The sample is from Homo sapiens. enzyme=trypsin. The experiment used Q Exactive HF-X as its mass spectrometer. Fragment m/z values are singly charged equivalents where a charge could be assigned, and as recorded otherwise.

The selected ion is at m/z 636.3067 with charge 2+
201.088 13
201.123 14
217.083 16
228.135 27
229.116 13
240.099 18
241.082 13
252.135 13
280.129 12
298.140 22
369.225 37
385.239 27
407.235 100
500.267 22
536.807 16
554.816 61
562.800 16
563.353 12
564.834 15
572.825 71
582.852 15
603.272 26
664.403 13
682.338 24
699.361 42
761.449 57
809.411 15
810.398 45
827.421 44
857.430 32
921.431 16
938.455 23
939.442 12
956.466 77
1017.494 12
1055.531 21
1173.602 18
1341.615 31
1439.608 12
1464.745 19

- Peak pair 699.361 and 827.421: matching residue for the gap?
  Observed 128.060, residue mass 128.059, matched to glutamine (Q).

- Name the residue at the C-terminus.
  Residue: lysine (K).

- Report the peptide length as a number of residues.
  Length: 11 residues.

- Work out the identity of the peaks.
  - y3, 385.239
- y4, 500.267
- y6, 699.361
- y7, 827.421
- y8, 956.466
- y9, 1055.531
- b2, 217.083
- y6-NH3, 682.338
- y7-H2O, 809.411
- y7-NH3, 810.398
- y8-H2O, 938.455
- y8-NH3, 939.442
- b3-H2O, 298.140

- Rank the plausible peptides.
  ESVEQQADSFK[+4.0251] (almost certain)

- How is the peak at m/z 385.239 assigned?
  The ion at m/z 385.239 is y3, corresponding to the last 3 residues (SFK), charge 1+.

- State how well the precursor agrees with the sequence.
  Computed m/z 636.3062, giving +0.7 ppm error.